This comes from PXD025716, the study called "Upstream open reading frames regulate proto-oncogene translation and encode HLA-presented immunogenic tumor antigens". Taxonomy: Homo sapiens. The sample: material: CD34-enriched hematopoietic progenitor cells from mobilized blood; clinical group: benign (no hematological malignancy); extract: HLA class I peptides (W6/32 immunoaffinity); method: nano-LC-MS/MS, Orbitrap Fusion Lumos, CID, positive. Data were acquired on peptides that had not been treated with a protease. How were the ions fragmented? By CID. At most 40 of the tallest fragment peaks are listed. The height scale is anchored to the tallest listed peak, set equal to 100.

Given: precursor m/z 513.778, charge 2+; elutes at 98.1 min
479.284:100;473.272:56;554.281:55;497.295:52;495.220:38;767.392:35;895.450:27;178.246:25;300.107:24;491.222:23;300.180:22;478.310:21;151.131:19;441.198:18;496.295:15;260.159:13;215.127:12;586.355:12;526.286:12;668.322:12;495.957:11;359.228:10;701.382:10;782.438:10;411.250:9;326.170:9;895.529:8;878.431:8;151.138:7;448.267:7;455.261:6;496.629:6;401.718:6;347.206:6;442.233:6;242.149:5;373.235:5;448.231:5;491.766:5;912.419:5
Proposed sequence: [Gln->pyro-Glu]-QLTDLNVQL
Probability: 0.80
Not ruled out: LDPDIGGVAVA [0.20]
Measured neutral mass: 1025.541 Da
Explained peaks, assuming the first: 242.149 [y2-H2O]; 260.159 [y2]; 326.170 [b3]; 359.228 [y3]; 441.198 [b4]; 455.261 [y4-H2O]; 473.272 [y4]; 526.286 [a5]; 554.281 [b5]; 586.355 [y5]; 668.322 [b6]; 701.382 [y6]; 767.392 [b7]; 878.431 [b8-NH3]; 895.450 [b8]